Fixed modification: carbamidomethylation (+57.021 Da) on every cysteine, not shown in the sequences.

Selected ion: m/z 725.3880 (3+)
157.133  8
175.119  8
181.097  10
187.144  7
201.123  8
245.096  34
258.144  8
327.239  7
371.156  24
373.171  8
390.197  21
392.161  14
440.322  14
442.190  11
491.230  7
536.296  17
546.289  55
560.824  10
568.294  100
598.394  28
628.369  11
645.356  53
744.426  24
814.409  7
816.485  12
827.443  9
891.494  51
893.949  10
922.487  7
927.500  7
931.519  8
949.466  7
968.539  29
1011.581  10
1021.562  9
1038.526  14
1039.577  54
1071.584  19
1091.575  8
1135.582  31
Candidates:
#1 KVVISAPSADAPM[Oxidation]FVVGVNEK | 0.99
Mods: oxidation on M13 | Theoretical neutral mass: 2173.1453 Da | Intensity explained: 83% | Cleavages seen: 11 of 20 | Order not shown by the fragments: K1-V3, S5-A6, P7-D10, G17-V18, N19-K21
Peaks accounted for:
mz,ion
568.294,y10^2
546.289,y5
1039.577,b11
645.356,y6
891.494,y8
245.096,PM[Oxidation] internal
1135.582,y10
968.539,b10
598.394,b6
371.156,PSAD internal
744.426,y7
390.197,y3
1071.584,y10-CH4SO
536.296,y10-CH4SO^2
440.322,b4
1038.526,y9
392.161,PM[Oxidation]F internal
442.190,PSADA internal
1011.581,a11
1021.562,b11-H2O
201.123,IS internal
373.171,y3-NH3
258.144,y2-H2O
327.239,b3
491.230,PM[Oxidation]FV internal

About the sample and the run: Recorded for this sample: organism: Frankia alni; strain: ACN14a. The digest was prepared with trypsin. MS instrument: Q Exactive HF.